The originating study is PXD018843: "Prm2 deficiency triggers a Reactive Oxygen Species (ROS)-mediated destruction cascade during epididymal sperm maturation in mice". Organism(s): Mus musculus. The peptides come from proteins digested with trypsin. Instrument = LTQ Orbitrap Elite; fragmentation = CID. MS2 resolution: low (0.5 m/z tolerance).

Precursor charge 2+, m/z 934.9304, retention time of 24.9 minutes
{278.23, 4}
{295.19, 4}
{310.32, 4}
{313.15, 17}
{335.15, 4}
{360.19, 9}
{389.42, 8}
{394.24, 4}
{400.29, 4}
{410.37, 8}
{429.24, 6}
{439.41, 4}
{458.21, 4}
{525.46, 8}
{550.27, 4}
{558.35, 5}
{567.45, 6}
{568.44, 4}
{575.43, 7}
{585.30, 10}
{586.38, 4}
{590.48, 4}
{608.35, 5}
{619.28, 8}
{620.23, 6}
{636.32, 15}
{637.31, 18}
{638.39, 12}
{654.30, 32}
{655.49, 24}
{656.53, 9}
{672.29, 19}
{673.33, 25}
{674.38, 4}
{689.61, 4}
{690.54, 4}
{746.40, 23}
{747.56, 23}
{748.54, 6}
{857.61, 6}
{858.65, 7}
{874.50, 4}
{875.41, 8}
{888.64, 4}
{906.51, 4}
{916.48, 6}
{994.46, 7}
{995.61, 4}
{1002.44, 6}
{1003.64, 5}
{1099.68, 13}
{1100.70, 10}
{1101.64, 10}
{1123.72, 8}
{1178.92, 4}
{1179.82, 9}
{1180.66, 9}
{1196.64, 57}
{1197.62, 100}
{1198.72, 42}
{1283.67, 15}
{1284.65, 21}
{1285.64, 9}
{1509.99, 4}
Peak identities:
389.42	y3
575.43	y4
746.40	y6
875.41	y7
1197.62	y11
1284.65	y12
360.19	b4
585.30	b6
672.29	b7
994.46	b11
1180.66	b13
558.35	y4-17
654.30	b7-18
429.24	a5
586.38	b6 13C
995.61	b11 13C
1198.72	y11 13C
1285.64	y12 13C
Plausible peptides:
1. GSQSPQSPPGAQ(deam)GNWNQK (confidence 60%)
2. GSQSPQSPPGAQGN(deam)WNQK (confidence 15%)
3. GSQSPQ(deam)SPPGAQGNWNQK (confidence 15%)
From protein: Sperm mitochondrial-associated cysteine-rich protein (Smcp, P15265)
Location: 122-139
Taxon: Mus musculus
Observed mass: 1867.846 Da